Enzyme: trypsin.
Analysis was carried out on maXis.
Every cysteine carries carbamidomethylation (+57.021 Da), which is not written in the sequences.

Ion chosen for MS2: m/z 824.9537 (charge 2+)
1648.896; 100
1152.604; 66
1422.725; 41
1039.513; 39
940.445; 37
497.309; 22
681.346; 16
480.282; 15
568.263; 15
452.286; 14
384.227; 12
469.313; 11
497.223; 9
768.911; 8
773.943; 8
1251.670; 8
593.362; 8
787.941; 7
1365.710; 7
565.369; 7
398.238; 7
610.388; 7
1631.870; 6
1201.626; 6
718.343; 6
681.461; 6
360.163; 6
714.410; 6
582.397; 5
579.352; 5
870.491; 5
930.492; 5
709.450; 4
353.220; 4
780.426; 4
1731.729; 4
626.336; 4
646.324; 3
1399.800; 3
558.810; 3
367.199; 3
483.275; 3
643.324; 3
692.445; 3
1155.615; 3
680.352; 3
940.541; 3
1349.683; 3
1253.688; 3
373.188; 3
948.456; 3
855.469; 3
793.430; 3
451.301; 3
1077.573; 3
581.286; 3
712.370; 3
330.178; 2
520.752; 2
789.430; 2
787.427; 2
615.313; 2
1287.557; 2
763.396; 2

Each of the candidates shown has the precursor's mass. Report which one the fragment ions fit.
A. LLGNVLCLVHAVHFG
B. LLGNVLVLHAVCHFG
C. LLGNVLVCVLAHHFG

Answer: C

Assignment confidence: secure, 99%
Peak identities:
| m/z | ion |
|---|---|
| 1648.896 | prec |
| 1152.604 | y10 |
| 1422.725 | y13 |
| 1039.513 | y9 |
| 940.445 | y8 |
| 497.309 | b5 |
| 681.346 | y6 |
| 480.282 | b5-NH3 |
| 568.263 | y5 |
| 469.313 | a5 |
| 497.223 | y4 |
| 1251.670 | y11 |
| 593.362 | b6-NH3 |
| 1365.710 | y12 |
| 398.238 | b4 |
| 610.388 | b6 |
| 681.461 | a7 |
| 360.163 | y3 |
| 582.397 | a6 |
| 709.450 | b7 |
| 780.426 | y7 |
| 626.336 | y11++ |
| 692.445 | b7-NH3 |
| 373.188 | internal LVC |
| 787.427 | b14++ |